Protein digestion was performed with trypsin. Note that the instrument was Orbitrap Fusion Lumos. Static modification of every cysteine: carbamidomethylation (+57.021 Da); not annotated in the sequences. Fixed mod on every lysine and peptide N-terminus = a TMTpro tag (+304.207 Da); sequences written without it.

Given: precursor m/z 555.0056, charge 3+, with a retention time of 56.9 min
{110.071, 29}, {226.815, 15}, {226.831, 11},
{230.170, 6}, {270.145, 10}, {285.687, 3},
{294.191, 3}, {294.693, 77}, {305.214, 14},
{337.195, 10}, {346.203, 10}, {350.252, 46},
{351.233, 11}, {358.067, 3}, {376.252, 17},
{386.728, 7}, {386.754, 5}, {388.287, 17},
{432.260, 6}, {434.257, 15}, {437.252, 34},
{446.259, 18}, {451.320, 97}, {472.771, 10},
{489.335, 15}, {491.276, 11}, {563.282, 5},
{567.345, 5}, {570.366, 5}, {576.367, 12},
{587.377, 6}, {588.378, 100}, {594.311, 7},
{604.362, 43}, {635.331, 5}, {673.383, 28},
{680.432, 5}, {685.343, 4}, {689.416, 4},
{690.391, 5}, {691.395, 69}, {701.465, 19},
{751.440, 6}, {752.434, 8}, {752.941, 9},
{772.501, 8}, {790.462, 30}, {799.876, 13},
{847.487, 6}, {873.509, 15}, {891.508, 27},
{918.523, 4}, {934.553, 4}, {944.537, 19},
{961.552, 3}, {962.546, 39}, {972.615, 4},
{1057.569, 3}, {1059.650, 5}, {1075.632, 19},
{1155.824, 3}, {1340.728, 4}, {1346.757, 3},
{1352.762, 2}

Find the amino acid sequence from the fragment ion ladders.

The precursor m/z of 555.0056 at charge 3+ translates to a neutral mass of 1661.995 Da.

In the y series, reading runs from the C-terminus and begins at water plus a proton (19.018):
y1 451.320: +432.302 = K(+304.21)
y2 588.378: +137.058 = H
y3 701.465: +113.087 = L/I
y4 772.501: +71.036 = A
y6 972.615: +200.114 = a gap, perhaps L/I + S, or T + V
y7 1059.650: +87.035 = S
Last y ion to MH+: 603.35 = a gap, perhaps L/I + W, after taking off the terminal +304.21

Stepping through the b ions from the N-terminus, beginning from a proton (1.007):
b1 434.257: +433.250 = E with the terminal +304.21
b2 491.276: +57.019 = G
b3 604.362: +113.086 = L/I
b4 691.395: +87.033 = S
b5 790.462: +99.067 = V
b6 891.508: +101.046 = T
b7 962.546: +71.038 = A
b8 1075.632: +113.086 = L/I
Last b ion to MH+ minus water: 569.36 = a gap, perhaps H + K(+304.21)

EGLSVTAIHK is the matched peptide, and its calculated mass is 1661.996 Da. The mass differences alone cannot distinguish L from I.

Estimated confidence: 99%
Assigned peaks:
- 588.378: y_2
- 451.320: y_1
- 294.693: y_2++
- 691.395: b_4
- 604.362: b_3
- 962.546: b_7
- 790.462: b_5
- 110.071: immonium H
- 673.383: b_4-H2O
- 891.508: b_6
- 701.465: y_3
- 1075.632: b_8
- 944.537: b_7-H2O
- 434.257: b_1
- 305.214: tag ion
- 576.367: a_3
- 491.276: b_2
- 351.233: y_3++
- 772.501: y_4
- 570.366: y_2-H2O
- 1059.650: y_7
- 386.754: y_4++
- 934.553: a_7
- 972.615: y_6